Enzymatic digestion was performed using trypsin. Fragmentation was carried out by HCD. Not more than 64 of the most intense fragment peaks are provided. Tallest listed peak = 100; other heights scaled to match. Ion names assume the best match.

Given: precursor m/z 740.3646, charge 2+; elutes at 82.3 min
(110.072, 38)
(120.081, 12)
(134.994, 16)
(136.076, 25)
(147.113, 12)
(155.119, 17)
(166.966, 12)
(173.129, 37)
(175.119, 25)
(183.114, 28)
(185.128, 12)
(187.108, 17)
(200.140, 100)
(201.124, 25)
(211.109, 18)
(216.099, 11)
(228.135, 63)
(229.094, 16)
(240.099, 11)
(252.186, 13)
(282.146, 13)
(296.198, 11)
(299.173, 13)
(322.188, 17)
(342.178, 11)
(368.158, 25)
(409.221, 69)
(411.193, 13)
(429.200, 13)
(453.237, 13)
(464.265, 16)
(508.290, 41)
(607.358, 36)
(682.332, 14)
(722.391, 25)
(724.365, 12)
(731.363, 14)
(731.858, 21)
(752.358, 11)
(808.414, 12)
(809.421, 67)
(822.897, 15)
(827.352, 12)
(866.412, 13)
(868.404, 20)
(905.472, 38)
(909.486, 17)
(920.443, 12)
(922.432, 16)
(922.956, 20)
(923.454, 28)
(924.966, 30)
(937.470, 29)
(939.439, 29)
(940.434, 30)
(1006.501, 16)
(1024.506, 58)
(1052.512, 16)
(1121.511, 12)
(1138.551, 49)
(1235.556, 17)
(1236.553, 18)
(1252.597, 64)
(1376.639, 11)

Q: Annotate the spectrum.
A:
y1+ +R	175.119
y2+ +F	322.188
y3+ +S	409.221
y4+ +V	508.290
y5+ +V	607.358
y6+ +D	722.391
y7+ +S	809.421
y8+ +Q	937.470
y9+ +S	1024.506
y10+ +N	1138.551
y11+ +N	1252.597
b2+ +NL	228.135
b3+ +N	342.178
y8-NH3+	920.443
y9-H2O+	1006.501
b2-NH3+	211.109
a2+	200.140
precursor-H2O++	731.363
precursor-NH3++	731.858
int. VS	187.108
int. SQ	216.099
int. NN	229.094
imm F	120.081

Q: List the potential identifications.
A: NLNNSQSDVVSFR
P(correct): 0.99